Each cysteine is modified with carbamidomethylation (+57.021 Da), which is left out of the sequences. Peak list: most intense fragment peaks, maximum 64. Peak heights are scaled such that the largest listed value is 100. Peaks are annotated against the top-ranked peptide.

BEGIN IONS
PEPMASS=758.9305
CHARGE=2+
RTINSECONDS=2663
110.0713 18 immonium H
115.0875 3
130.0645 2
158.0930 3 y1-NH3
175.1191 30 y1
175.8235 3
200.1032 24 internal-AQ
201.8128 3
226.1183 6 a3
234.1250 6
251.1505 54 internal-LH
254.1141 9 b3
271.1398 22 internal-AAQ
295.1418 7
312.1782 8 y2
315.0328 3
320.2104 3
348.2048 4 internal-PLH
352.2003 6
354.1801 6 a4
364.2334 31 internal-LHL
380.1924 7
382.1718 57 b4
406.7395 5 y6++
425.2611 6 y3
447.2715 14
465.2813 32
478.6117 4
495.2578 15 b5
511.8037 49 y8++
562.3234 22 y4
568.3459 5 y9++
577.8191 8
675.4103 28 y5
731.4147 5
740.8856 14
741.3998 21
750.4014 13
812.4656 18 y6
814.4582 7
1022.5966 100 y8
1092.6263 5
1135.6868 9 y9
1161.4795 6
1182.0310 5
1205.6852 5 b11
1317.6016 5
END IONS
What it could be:
* [Gln->pyro-Glu]-QAAQLPLHLHLHR - near certain
Mods: cyclisation to pyroglutamate on the N-terminus
Precursor mass error: +2.8 ppm
Intensity explained: 75%
Bonds covered: 9 of 12
Organism: Homo sapiens
Precursor neutral mass: 1515.846 Da
Residues the ladder does not order: Q1-A3, P6-L7

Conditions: The sample was sourced from Homo sapiens. Fragmentation | HCD.